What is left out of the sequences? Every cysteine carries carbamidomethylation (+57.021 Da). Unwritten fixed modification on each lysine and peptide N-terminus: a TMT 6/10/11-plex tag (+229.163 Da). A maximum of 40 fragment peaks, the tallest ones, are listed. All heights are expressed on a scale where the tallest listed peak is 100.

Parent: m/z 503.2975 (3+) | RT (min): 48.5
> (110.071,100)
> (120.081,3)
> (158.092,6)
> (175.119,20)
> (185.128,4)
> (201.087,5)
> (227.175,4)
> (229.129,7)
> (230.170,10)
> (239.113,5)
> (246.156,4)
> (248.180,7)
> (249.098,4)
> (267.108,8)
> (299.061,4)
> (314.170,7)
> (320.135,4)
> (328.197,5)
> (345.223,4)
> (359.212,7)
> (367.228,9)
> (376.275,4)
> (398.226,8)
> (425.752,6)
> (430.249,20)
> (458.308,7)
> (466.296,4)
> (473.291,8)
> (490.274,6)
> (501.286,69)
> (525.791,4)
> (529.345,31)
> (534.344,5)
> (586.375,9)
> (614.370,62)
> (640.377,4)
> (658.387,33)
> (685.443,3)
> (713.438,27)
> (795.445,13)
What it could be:
1. EAALVHEALVAR: 99%
PTMs: only the fixed ones
Monoisotopic mass: 1506.8721 Da
Precursor mass error: -1.0 ppm
Share of listed intensity explained: 92%
Cleavages seen: 11 of 11
Precursor neutral mass: 1506.871 Da
Marked peaks:
- 110.071: immonium H
- 158.092: y1-NH3
- 175.119: y1
- 185.128: AL internal
- 201.087: EA internal
- 229.129: y2-NH3
- 230.170: cleaved tag
- 239.113: HE-CO internal
- 246.156: y2
- 249.098: HE-H2O internal
- 267.108: HE internal
- 314.170: EAL internal
- 328.197: y3-NH3
- 345.223: y3
- 359.212: b1
- 398.226: y7 2+
- 425.752: b6 2+
- 430.249: b2
- 458.308: y4
- 473.291: a3
- 490.274: b7 2+
- 501.286: b3
- 525.791: b8 2+
- 529.345: y5
- 586.375: a4
- 614.370: b4
- 640.377: y6-H2O
- 658.387: y6
- 685.443: a5
- 713.438: b5
- 795.445: y7

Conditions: Protease for the digest: trypsin.